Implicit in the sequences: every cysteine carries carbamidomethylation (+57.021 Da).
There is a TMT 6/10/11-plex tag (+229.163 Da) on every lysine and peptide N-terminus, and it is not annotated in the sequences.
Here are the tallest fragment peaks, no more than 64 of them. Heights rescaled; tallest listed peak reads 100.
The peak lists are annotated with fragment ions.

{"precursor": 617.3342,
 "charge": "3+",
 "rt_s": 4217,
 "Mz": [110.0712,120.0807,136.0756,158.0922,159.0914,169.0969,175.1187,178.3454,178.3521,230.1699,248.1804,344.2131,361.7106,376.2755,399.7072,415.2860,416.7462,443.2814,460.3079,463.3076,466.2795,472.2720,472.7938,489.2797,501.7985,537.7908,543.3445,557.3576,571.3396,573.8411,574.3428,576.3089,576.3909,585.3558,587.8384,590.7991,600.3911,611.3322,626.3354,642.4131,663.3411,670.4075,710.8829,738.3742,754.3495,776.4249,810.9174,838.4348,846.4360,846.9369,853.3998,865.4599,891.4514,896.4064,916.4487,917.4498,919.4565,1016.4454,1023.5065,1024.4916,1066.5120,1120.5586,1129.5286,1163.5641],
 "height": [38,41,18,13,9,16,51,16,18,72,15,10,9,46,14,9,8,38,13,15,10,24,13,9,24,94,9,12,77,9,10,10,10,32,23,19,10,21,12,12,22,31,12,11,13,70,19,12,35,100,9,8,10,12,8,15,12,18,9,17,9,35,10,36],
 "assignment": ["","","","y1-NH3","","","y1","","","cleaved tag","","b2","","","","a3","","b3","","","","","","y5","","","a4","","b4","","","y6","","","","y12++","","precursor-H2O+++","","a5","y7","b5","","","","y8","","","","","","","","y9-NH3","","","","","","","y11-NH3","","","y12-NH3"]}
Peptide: GGVQVPAVDISSSLGGR with a sodium ion in place of a proton (+21.982 Da); the site is not settled
How sure: 90%
Protein's organism: Homo sapiens | Observed mass: 1848.981 Da

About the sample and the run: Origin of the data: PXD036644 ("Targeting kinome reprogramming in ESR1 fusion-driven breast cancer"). Species in the dataset: Homo sapiens and Mus musculus. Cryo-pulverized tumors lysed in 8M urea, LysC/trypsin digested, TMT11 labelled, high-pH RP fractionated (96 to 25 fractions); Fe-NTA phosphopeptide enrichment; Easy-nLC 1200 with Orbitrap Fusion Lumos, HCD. Experimental condition: material: patient-derived xenograft tumor; clinical group: ER-positive breast cancer; fraction: 05. Peptides were produced with trypsin as the protease. Fragmentation: HCD.